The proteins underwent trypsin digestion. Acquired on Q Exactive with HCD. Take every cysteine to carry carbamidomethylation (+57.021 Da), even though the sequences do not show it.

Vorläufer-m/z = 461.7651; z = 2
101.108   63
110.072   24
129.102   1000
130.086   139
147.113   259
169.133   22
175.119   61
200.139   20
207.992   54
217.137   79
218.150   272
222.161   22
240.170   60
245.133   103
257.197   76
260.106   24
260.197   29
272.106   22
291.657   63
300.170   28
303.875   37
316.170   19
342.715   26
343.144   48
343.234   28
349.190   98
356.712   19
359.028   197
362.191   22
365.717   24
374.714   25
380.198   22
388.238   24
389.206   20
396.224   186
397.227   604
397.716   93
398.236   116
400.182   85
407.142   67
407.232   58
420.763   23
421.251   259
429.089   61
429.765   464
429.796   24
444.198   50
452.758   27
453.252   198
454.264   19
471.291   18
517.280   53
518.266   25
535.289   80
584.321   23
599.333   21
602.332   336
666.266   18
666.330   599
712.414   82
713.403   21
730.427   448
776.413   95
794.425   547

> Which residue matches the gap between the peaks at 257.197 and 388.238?
Observed difference: 131.041. Matching residue: methionine (M). Residue mass: 131.040.

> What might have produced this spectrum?
KKMQM[Oxidation]LK
Certainty: 0.99

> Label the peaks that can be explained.
a1	101.108
y1-H2O	129.102
y1-NH3	130.086
y1	147.113
b2-NH3	240.170
b2	257.197
y2	260.197
y3-CH4SO	343.234
y6-CH4SO^2+	365.717
b6-NH3^2+	380.198
b3	388.238
y6-NH3^2+	389.206
y6^2+	397.716
internal-MQM[Oxidation]	407.142
y3	407.232
precursor-CH4SO^2+	429.765
precursor-H2O^2+	452.758
precursor-NH3^2+	453.252
y4-CH4SO	471.291
y4-H2O	517.280
y4-NH3	518.266
y4	535.289
b5-CH4SO	599.333
y5-CH4SO	602.332
y5	666.330
b6-CH4SO	712.414
y6-CH4SO	730.427
b6	776.413
y6	794.425

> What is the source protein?
Tropomyosin beta chain (TPM2, P07951), residues 6 to 12 (other genes whose proteins hold it: 3).

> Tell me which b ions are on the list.
b2, b3 and b6.

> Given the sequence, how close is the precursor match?
The mass error is +1.8 ppm, as the calculated m/z is 461.7643.